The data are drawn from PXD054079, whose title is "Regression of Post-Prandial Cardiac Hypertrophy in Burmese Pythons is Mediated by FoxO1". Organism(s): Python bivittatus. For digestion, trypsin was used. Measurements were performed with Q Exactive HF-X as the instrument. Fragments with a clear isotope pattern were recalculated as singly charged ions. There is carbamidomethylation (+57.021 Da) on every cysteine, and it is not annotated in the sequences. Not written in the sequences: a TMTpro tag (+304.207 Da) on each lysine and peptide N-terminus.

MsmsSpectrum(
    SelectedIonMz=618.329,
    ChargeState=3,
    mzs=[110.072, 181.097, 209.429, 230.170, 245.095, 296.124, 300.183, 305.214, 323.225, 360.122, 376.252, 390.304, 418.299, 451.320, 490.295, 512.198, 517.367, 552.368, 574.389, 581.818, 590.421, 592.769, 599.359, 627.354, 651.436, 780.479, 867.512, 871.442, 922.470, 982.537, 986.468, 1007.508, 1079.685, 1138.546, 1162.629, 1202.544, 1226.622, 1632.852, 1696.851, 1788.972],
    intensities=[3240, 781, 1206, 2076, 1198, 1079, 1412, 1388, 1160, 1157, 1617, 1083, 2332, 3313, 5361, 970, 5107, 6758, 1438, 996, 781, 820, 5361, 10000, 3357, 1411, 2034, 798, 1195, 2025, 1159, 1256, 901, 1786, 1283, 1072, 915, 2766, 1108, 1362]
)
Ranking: {"ANHPM(ox)DSEVTK": "very high"}
Matched intensity: 67% | Protein match: AP-2 complex subunit alpha (LOC103060788, A0A9F2W790) | Organism: Python bivittatus | Neutral mass: 1851.965 Da | Stretches of unproven order: P4-M5
Ions assigned:
627.354  b3
552.368  y2
490.295  b2
599.359  a3
651.436  y3
451.320  y1
110.072  immonium H
867.512  y5
982.537  y6
1138.546  b8-CH4SO
376.252  b1
780.479  y4
305.214  tag ion
1162.629  y8-CH4SO
245.095  PM(ox) internal
922.470  b6-CH4SO
986.468  b6
360.122  PM(ox)D internal
1202.544  b8
1226.622  y8
592.769  b8-H2O^2
871.442  b5